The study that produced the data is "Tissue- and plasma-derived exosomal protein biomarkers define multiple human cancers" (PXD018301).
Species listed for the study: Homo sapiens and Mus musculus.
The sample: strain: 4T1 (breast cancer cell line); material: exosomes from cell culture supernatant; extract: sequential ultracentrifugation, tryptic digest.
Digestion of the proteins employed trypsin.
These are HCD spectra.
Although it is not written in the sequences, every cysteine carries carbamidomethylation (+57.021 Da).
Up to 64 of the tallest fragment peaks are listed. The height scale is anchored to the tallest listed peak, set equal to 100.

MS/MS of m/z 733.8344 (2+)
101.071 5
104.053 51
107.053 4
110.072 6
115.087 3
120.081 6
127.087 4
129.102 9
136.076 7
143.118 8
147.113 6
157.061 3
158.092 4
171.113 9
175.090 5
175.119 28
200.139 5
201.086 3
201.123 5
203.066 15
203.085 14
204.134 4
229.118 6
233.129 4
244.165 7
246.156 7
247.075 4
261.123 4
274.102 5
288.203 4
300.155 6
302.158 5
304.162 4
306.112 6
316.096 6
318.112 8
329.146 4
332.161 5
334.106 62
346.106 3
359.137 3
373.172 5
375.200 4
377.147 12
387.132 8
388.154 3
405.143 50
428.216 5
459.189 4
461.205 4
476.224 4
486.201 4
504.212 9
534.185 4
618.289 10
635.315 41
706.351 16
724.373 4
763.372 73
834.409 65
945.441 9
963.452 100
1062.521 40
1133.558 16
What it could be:
  SDMAVEAGAPYAER, probability 99%
Mods: none
Calculated mass: 1465.6507 Da
Precursor error: +2.4 ppm
Explained intensity: 86%
Cleavages seen: 11 of 13
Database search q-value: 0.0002
Source protein: Immunoglobulin superfamily member 8 (Igsf8, Q8R366)
Protein positions: 222-235
Order not shown by the fragments: S1-D2, P10-Y11
Marked peaks: [(104.05, "imm. M"), (136.08, "imm. Y"), (143.12, "internal-AV-28"), (158.09, "y1-17"), (171.11, "internal-AV"), (175.09, "internal-MA-28"), (175.12, "y1"), (201.09, "internal-EA"), (201.12, "internal-VE-28"), (203.07, "b2"), (203.09, "internal-MA"), (229.12, "internal-VE"), (233.13, "internal-PY-28"), (247.08, "internal-DM"), (261.12, "internal-PY"), (300.16, "internal-AVE"), (304.16, "y2"), (306.11, "a3"), (316.10, "b3-18"), (318.11, "internal-DMA"), (329.15, "internal-EAGA"), (332.16, "internal-APY"), (334.11, "b3"), (375.20, "y3"), (377.15, "a4"), (387.13, "b4-18"), (405.14, "b4"), (461.21, "internal-PYAE"), (486.20, "b5-18"), (504.21, "b5"), (618.29, "y5-17"), (635.32, "y5"), (706.35, "y6"), (763.37, "y7"), (834.41, "y8"), (945.44, "y9-18"), (963.45, "y9"), (1062.52, "y10"), (1133.56, "y11")]